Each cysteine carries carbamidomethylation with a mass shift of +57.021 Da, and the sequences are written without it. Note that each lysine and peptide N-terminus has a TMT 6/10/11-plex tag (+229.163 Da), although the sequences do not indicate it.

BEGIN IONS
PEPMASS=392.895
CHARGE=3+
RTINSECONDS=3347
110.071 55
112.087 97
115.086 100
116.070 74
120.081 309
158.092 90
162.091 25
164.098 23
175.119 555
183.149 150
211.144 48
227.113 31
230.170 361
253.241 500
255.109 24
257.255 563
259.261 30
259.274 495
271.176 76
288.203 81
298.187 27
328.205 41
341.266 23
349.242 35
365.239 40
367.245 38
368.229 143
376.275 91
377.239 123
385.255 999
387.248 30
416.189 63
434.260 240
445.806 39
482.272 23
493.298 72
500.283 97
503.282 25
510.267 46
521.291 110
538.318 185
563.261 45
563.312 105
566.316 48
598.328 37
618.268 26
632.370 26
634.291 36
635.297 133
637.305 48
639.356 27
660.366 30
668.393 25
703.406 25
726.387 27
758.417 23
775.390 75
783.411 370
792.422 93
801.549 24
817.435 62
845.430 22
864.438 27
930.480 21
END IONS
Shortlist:
* FGSRDPIR 99%
Intensity explained: 58%
Backbone bonds with an ion: 7 of 7
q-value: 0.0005
From protein: Alpha-1,4 glucan phosphorylase (MGAL_10B047227, A0A8B6CW94)
Residues: 318-325
Protein's organism: Mytilus galloprovincialis
Observed mass: 1175.663 Da
Labelled peaks: immonium R-NH3 at 112.09, immonium F at 120.08, y1-NH3 at 158.09, y1 at 175.12, int. PI-CO at 183.15, int. PI at 211.14, intact tag at 230.17, y2-NH3 at 271.18, y2 at 288.20, a1 at 349.24, y3-H2O at 367.25, y3-NH3 at 368.23, b1 at 377.24, y3 at 385.26, int. GSRD at 416.19, b2 at 434.26, y4-H2O at 482.27, a3 at 493.30, y4 at 500.28, b3-H2O at 503.28, b3 at 521.29, y5-NH3 at 639.36, b4-NH3 at 660.37, y6-NH3 at 726.39, b5-NH3 at 775.39, y7-NH3 at 783.41, b5 at 792.42

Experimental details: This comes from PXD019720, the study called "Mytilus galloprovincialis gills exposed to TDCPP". Taxonomy: Mytilus galloprovincialis. Mediterranean mussels were exposed for 7 and 28 days to seawater (control), an acetone solvent control, or 10 µg/L of the flame retardant TDCPP, and their gill proteomes were compared. Gill protein pools from the six treatments were labelled with TMT 6-plex, with one pool per treatment in each of three multiplexed experiments. Each experiment was split into eight high-pH reversed-phase fractions. Sample details: run type: fraction series; material: gills; mixed conditions: control, solvent control (acetone) and TDCPP 10 µg/L at 7 and 28 days; extract: high pH reversed-phase peptide fraction; fraction: fraction 6. Digestion of the proteins employed trypsin. Measurements were performed with LTQ Orbitrap Elite as the instrument.